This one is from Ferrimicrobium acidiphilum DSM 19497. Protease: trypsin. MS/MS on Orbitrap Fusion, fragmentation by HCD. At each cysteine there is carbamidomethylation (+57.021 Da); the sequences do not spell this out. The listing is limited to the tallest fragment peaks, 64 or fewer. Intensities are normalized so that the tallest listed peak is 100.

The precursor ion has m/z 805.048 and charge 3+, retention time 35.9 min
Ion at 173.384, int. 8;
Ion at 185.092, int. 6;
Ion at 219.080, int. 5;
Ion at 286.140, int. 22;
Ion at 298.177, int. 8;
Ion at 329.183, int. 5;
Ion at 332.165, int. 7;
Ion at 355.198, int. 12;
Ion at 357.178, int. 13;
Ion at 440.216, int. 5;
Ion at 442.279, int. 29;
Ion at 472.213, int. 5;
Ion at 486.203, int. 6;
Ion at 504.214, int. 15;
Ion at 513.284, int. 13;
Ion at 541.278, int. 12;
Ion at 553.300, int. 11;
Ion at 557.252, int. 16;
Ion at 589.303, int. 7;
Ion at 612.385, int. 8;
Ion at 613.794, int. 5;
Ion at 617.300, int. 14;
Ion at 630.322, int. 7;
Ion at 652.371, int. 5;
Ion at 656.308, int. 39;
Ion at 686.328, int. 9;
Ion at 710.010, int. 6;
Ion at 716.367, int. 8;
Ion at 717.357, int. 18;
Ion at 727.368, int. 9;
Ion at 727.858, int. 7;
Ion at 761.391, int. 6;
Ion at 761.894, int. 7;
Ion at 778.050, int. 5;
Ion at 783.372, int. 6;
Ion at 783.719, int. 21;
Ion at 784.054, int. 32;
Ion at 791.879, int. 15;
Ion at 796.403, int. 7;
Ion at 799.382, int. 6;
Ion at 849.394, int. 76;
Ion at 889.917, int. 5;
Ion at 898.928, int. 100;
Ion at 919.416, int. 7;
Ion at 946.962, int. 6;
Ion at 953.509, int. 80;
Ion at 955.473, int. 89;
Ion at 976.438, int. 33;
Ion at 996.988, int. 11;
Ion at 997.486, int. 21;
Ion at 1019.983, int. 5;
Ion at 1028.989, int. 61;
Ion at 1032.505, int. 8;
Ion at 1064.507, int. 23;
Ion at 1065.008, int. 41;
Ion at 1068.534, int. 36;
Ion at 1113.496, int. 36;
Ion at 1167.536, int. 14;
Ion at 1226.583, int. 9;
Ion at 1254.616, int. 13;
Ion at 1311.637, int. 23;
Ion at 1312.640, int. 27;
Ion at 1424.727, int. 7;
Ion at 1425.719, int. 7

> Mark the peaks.
y(6) at 630.322 | y(7) +S at 717.357 | y(9) +SD at 919.416 | y(10) +G at 976.438 | y(11) +H at 1113.496 | y(11) 2+ at 557.252 | y(12) +I at 1226.583 | y(12) 2+ at 613.794 | y(15) 2+ +ENL at 791.879 | y(16) 2+ +D at 849.394 | y(17) 2+ +V at 898.928 | y(18) 2+ +L at 955.473 | y(19) 2+ +M(+15.99) at 1028.989 | y(20) 2+ +A at 1064.507 | y(20) 3+ at 710.010 | b(3) +GDL at 286.140 | b(4) +A at 357.178 | b(5) +M(+15.99) at 504.214 | b(6) +L at 617.300 | b(7) +V at 716.367 | b(20) 2+ at 1019.983 | y(15)-NH3 2+ at 783.372 | y(17)-H2O 2+ at 889.917 | y(18)-NH3 2+ at 946.962 | y(19)-CH4SO 2+ at 996.988 | y(20)-CH4SO 2+ at 1032.505 | b(5)-CH4SO at 440.216 | b(5)-H2O at 486.203 | b(6)-CH4SO at 553.300 | b(7)-CH4SO at 652.371 | a(4) at 329.183 | a(6) at 589.303 | prec-CH4SO 3+ at 783.719 | prec-NH3 3+ at 799.382 | SP internal at 185.092 | AM(+15.99) internal at 219.080 | LAM(+15.99) internal at 332.165 | prec-CH4SO 3+ iso1 at 784.054 | y(19)-CH4SO 2+ iso1 at 997.486 | y(20) 2+ iso1 at 1065.008

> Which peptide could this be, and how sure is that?
GDLAM(+15.99)LVDENLIHGSDSPASAER
Confidence: firm, 99%